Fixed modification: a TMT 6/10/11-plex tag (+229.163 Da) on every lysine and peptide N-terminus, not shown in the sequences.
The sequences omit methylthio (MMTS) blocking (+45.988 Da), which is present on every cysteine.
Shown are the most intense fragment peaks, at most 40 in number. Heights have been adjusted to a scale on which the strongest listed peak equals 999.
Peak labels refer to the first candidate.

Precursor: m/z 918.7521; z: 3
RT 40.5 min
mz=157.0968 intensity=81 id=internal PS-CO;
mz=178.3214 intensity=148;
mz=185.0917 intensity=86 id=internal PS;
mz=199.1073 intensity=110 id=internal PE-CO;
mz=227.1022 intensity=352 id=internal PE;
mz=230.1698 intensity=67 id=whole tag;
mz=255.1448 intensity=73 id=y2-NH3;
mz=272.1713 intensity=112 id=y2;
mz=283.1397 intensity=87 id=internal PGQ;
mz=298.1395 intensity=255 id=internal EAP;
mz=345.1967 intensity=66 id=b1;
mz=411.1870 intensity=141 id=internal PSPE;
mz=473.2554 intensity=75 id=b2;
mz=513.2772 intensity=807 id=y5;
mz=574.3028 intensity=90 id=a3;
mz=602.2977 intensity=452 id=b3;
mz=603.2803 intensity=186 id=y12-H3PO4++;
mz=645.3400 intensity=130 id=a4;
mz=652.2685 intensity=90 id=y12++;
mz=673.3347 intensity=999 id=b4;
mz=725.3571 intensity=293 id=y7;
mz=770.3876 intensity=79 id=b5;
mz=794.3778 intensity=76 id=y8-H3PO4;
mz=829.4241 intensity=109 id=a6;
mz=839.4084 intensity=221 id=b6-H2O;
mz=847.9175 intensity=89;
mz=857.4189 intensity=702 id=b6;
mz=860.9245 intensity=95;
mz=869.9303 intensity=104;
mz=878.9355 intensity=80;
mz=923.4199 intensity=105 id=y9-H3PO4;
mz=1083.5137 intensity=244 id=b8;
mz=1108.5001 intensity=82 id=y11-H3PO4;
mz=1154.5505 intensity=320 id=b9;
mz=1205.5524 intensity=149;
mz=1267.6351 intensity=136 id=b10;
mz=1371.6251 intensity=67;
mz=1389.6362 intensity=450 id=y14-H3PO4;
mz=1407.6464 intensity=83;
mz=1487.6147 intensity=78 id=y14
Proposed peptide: DQEAPSPEALPSPGQES[+79.9663]PDGPSPR
Probability: 99%
PTMs: phosphorylation on S17
Formula: C110[13C]4H178N30[15N]O46P
Calculated mass: 2753.2384 Da
Precursor error: -1.4 ppm
From protein: Striated muscle-specific serine/threonine-protein kinase (Speg, Q62407)
Neutral mass: 2753.234 Da

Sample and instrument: The sample originates from Mus musculus. Experimental condition: strain: C57BL/6J; material: quadriceps muscle; extract: TiO2 phosphopeptide enrichment (acetyl-lysine flow-through); sex: female; mixed groups: young, aged, aged + Corylin, pooled reference. Protein digestion was performed with trypsin. Tandem mass spectra were obtained on Orbitrap Fusion Lumos.